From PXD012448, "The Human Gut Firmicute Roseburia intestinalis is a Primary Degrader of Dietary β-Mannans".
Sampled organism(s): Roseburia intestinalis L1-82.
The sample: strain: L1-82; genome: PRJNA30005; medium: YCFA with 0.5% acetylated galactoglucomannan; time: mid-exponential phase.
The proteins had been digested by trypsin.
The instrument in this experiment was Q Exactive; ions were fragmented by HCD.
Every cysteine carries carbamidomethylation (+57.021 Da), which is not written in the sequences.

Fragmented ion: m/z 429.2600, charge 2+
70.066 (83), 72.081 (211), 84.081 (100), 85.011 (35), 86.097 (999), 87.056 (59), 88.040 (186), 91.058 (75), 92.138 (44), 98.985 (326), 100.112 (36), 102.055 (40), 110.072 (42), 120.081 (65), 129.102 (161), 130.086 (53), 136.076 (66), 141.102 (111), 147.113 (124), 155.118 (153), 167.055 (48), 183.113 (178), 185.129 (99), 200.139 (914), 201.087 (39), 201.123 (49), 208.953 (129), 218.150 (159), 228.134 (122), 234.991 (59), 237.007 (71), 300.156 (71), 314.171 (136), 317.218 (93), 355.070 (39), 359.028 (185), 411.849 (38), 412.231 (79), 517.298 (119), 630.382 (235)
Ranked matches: {"NILAEVAK": "99%"}
Calculated monoisotopic mass: 856.5018 Da
Cleavages seen: 5 of 7
Species: Roseburia intestinalis
Annotation: V immonium at 72.08 | K-NH3 immonium at 84.08 | L/I immonium at 86.10 | a1 at 87.06 | E immonium at 102.06 | y1-H2O at 129.10 | y1-NH3 at 130.09 | y1 at 147.11 | int(LA) at 185.13 | a2 at 200.14 | int(AE) at 201.09 | y2-NH3 at 201.12 | y2 at 218.15 | b2 at 228.13 | int(AEV) at 300.16 | int(LAE) at 314.17 | y3 at 317.22 | y5 at 517.30 | y6 at 630.38